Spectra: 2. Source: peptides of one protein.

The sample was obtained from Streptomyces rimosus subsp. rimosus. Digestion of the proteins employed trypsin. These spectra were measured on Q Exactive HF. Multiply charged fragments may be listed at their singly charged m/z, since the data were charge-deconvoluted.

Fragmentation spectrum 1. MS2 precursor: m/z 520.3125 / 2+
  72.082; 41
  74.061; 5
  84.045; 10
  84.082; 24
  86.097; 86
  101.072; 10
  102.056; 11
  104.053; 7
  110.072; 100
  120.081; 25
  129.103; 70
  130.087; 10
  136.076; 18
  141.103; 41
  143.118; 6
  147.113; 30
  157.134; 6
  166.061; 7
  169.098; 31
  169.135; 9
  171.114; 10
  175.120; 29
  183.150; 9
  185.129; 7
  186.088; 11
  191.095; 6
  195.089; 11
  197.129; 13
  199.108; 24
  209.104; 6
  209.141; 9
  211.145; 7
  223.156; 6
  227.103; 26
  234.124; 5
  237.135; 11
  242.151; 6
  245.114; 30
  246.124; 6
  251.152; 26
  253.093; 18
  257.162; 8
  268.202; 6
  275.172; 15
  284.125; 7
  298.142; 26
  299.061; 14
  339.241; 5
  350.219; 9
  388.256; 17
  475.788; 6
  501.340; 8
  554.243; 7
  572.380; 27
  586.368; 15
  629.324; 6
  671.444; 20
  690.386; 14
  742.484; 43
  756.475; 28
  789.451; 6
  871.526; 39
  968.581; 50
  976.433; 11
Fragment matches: y1 +K 147.113; y3 +GA 275.172; y4 +L 388.256; y5 +L 501.340; y6 +A 572.380; y7 +V 671.444; y8 +A 742.484; y9 +E 871.526; y10 +P 968.581; b2 +AP 169.098; b3 +E 298.142; y1-H2O 129.103; y1-NH3 130.087; y3-H2O 257.162; y10-H2O++ 475.788; a2 141.103; int. AV-CO 143.118; int. AL-CO 157.134; int. AV 171.114; int. AL 185.129; int. PE-CO 199.108; int. PE 227.103; int. AVA 242.151; immonium V 72.082; immonium E-H2O 84.045; immonium K-NH3 84.082; immonium L/I 86.097; immonium E 102.056
Proposed peptide: APEAVALLGAK, 99%

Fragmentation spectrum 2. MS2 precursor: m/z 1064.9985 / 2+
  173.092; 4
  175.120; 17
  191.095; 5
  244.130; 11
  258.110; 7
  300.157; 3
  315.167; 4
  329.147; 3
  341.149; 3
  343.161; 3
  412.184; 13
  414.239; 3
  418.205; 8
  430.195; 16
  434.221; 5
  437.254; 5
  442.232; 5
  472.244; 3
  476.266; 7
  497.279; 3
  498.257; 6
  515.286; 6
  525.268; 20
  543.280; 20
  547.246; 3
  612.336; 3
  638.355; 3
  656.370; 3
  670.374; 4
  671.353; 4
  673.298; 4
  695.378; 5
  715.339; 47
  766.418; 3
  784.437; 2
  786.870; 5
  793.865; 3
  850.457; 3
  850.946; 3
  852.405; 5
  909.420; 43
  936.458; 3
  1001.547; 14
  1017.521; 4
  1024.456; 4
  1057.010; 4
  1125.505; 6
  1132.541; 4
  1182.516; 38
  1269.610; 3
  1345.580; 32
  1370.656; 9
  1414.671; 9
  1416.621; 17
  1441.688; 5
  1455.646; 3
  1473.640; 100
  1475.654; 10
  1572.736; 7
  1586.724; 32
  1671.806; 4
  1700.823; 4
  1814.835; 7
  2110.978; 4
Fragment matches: y1 +R 175.120; y3 +QD 418.205; y4 +E 547.246; y6 +PA 715.339; y7 +H 852.405; y8 +G 909.420; y9 +D 1024.456; y10 +T 1125.505; y11 +G 1182.516; y12 +Y 1345.580; y12++ 673.298; y13 +A 1416.621; y14 +G 1473.640; y15 +I 1586.724; y15++ 793.865; y17 +DL 1814.835; b2 +TA 173.092; b3 +A 244.130; b4 +A 315.167; b5 +D 430.195; b6 +L 543.280; b7 +I 656.370; b15 1414.671; b5-H2O 412.184; b6-H2O 525.268; b7-H2O 638.355; b8-H2O 695.378; b9-H2O 766.418; a6 515.286; int. EQ 258.110; int. ADL 300.157; int. AEQ 329.147
Proposed peptide: TAAADLIGAYGTDGHPAEQDR, 99%

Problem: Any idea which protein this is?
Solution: Bifunctional glutamine synthetase adenylyltransferase/adenylyl-removing enzyme (glnE, A0ABY3Z863).

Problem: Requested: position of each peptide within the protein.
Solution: APEAVALLGAK (615-625), TAAADLIGAYGTDGHPAEQDR (668-688).

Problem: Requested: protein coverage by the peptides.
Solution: The coverage comes to 32 of 1011 residues, or 3%.